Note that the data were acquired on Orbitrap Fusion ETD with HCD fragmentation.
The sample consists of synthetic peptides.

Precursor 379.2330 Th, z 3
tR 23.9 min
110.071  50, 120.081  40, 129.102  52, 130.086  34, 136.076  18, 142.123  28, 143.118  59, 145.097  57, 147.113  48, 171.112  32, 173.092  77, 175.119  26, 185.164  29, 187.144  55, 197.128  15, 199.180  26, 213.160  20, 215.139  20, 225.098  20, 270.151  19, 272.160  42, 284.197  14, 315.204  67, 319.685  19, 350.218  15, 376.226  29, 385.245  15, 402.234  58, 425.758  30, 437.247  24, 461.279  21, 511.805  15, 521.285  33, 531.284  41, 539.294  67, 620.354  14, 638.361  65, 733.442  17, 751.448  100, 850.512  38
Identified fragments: y1 (147.113), y3 (315.204), y4 (402.234), y5 (539.294), y5^2 (270.151), y6 (638.361), y6^2 (319.685), y7 (751.448), y7^2 (376.226), y8 (850.512), y8^2 (425.758), y9^2 (461.279), y10^2 (511.805), b2 (215.139), b4 (385.245), y1-H2O (129.102), y1-NH3 (130.086), y5-H2O (521.285), y6-H2O (620.354), y7-H2O (733.442), b2-H2O (197.128), a2 (187.144), int(AV-CO) (143.118), int(TA-CO) (145.097), int(AV) (171.112), int(TA) (173.092), int(VL-CO) (185.164), int(VL) (213.160), int(HS) (225.098), int(TAV) (272.160), int(AVL) (284.197), int(LVH) (350.218), int(LVHS) (437.247), imm(H) (110.071)
ID: ITAVLVHSPAK (confident, 99%)
Molecular formula: C52H90N14O14; Theoretical neutral mass: 1134.6761 Da; Neutral mass: 1134.677 Da; Specificity: one end was not made by the enzyme